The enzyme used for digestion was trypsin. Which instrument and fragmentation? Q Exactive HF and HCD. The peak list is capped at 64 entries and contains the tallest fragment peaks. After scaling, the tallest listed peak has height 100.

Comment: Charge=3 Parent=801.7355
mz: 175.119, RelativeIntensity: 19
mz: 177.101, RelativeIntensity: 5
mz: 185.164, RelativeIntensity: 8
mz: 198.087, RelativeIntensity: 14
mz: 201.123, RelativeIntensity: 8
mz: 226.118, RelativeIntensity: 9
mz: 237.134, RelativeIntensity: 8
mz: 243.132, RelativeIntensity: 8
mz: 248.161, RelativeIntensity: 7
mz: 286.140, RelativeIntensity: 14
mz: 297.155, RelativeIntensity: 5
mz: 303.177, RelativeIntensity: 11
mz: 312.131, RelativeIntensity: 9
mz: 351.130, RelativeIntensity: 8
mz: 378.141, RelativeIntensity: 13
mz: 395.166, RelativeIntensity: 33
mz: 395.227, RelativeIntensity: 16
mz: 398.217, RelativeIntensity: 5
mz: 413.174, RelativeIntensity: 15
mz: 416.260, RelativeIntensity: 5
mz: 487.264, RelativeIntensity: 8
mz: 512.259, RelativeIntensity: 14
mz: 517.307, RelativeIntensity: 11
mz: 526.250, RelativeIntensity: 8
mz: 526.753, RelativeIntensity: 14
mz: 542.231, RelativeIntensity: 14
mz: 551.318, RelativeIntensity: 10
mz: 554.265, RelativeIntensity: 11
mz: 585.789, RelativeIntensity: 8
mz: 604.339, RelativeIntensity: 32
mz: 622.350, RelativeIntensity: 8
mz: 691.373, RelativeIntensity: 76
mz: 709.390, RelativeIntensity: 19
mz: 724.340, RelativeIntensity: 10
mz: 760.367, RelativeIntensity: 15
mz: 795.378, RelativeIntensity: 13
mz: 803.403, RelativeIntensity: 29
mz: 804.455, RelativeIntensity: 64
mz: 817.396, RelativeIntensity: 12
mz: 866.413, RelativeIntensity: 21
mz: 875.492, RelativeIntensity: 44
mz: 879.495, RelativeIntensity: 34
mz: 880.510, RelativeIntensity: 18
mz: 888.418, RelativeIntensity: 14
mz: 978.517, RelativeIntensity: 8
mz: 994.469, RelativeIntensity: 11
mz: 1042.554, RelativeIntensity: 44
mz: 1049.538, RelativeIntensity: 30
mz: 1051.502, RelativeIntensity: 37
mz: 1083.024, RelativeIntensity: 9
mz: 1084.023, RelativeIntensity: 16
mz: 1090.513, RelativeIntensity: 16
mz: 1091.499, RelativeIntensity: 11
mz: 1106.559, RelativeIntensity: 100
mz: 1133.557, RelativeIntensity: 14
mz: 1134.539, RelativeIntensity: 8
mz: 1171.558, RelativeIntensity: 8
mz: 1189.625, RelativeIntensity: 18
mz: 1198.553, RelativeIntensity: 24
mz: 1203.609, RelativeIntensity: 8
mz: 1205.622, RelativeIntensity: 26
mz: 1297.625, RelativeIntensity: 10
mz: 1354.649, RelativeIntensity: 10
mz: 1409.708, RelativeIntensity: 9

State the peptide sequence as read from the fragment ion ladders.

The precursor sits at m/z 801.7355 with charge 3+, so the neutral mass is 2402.185 Da.

y series, read from the C-terminus, starting from water plus a proton (19.018):
y1 175.119: +156.101 = R
y2 303.177: +128.058 = Q
y3 416.260: +113.083 = L/I
y4 517.307: +101.047 = T
y5 604.339: +87.032 = S
y6 691.373: +87.034 = S
y7 804.455: +113.082 = L/I
y8 875.492: +71.037 = A
y9 1049.538: +174.046 = C(+71.04)
y10 1106.559: +57.021 = G
y11 1205.622: +99.063 = V
y13 1409.708: +204.086 = possibly F + G (order not shown)
From: last y ion; to: whole peptide (MH+); difference: 993.48 = residues not identified by this step

b series, reading in from the N-terminus, initial value a proton (1.007):
b(n) 398.217: +397.210 = residues not identified by this step
b(n) 512.259: +114.042 = N
b(n) 724.340: +212.081 = possibly D + P (order not shown)
b(n) 795.378: +71.038 = A
b(n) 866.413: +71.035 = A
b(n) 994.469: +128.056 = Q
b(n) 1051.502: +57.033 = G
b(n) 1198.553: +147.051 = F
b(n) 1297.625: +99.072 = V
b(n) 1354.649: +57.024 = G

Partial sequence: (397.210 Da)N(212.081 Da)AAQGFVGC[Propionamide]ALSSTLQR. Leu and Ile weigh the same, so both are written L.

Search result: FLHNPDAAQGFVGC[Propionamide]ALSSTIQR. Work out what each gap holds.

- FLH: calculated 397.211, observed 397.210
- PD: calculated 212.080, observed 212.081
Calculated mass 2402.180 Da; observed 2402.185 Da.

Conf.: 0.99
Fragment assignments: y1+ 175.119; internal LS 201.123; y2+ 303.177; b3+ 398.217; y3+ 416.260; b4+ 512.259; y4+ 517.307; b10++ 526.250; y5+ 604.339; y6+ 691.373; b6+ 724.340; b7+ 795.378; y7+ 804.455; b8+ 866.413; y8+ 875.492; b9+ 994.469; y9+ 1049.538; b10+ 1051.502; y10+ 1106.559; b11+ 1198.553; y11+ 1205.622; b12+ 1297.625; b13+ 1354.649; y13+ 1409.708